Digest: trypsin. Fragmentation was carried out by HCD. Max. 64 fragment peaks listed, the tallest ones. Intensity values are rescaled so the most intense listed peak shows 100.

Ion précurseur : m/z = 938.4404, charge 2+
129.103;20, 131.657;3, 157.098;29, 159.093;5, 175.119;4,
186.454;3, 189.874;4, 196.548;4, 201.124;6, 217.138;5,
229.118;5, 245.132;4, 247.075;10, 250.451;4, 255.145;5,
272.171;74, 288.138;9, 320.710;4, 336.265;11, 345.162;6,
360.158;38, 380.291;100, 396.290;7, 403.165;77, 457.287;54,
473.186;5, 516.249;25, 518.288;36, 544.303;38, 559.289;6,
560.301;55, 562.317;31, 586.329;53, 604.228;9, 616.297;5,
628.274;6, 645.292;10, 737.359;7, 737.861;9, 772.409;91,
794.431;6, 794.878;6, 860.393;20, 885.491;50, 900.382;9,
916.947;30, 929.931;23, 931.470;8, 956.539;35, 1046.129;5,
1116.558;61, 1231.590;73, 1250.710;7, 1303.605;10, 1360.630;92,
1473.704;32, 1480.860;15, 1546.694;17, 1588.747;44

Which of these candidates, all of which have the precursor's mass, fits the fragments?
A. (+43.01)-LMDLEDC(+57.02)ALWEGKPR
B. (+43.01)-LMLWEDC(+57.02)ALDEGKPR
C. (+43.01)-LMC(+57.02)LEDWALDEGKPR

Which one? A, (+43.01)-LMDLEDC(+57.02)ALWEGKPR. Matched b and y ions stand at 21 for A, 11 for B and 10 for C.

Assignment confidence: 99%
Labelled peaks: 175.12 y1; 272.17 y2; 457.29 y4; 586.33 y5; 772.41 y6; 885.49 y7; 956.54 y8; 1116.56 y9; 1231.59 y10; 616.30 y10²⁺; 1360.63 y11; 1473.70 y12; 737.36 y12²⁺; 1588.75 y13; 794.88 y13²⁺; 860.39 y14²⁺; 157.10 b1; 288.14 b2; 403.17 b3; 516.25 b4; 645.29 b5; 255.15 y2-NH3; 129.10 a1; 929.93 precursor-NH3²⁺; 201.12 int. DL-CO; 229.12 int. DL; 247.08 int. MD; 345.16 int. C(+57.02)AL; 360.16 int. MDL; 473.19 int. DLED; 159.09 imm(W); 737.86 y12²⁺+i